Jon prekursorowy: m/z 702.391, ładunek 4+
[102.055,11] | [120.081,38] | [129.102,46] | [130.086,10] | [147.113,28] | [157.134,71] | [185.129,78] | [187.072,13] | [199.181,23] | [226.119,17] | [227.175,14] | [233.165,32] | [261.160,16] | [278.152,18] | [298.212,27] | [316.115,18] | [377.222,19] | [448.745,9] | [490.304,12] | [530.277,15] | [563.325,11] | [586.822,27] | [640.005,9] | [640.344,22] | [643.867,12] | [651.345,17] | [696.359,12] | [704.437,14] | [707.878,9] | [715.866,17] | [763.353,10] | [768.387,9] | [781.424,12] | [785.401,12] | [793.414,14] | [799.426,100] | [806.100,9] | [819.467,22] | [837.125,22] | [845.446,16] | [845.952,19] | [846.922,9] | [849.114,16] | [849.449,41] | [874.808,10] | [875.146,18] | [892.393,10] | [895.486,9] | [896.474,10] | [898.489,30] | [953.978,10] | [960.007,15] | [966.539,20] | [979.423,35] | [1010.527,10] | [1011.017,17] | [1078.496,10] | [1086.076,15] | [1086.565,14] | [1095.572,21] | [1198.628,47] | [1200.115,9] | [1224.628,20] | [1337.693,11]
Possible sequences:
1. LAILPQGKDLEKYLEEFDTLIVMK (near certain)
Modified residues: none
Molecular formula: C130H212N28O38S
Calculated mass: 2805.5238 Da
Share of listed intensity explained: 58%
From protein: Precorrin-2 C-20 methyltransferase (cbiL, Q6M0F2)
Residues: 146-169
Protein's organism: Methanococcus maripaludis
Observed mass: 2805.535 Da
Order taken from the database: P5-Q6, G7-Y13, T19-L20
Fragment assignments:
102.06 → imm. E
120.08 → imm. F
129.10 → y1-H2O
130.09 → y1-NH3
147.11 → y1
157.13 → a2
185.13 → b2
199.18 → int(IL-CO)
226.12 → int(PQ)
227.18 → int(IL)
278.15 → y2
298.21 → b3
377.22 → y3
490.30 → y4
704.44 → y6
799.43 → y20+++
819.47 → y7
837.13 → y21+++
874.81 → y22+++
875.15 → y22+++ iso1
898.49 → y23+++
966.54 → y8
1086.08 → y18++
1095.57 → y9
1198.63 → y20++
1224.63 → y10
1337.69 → y11

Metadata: Species in the dataset: Nitratidesulfovibrio vulgaris str. Hildenborough and Methanococcus maripaludis S2. Recorded for this sample: treatment: monoculture; material: whole cells; medium: CCMA medium, anaerobic, 37 °C; time: stationary phase. Digestion enzyme: trypsin. Spectra from Orbitrap Exploris 480, fragmentation method HCD.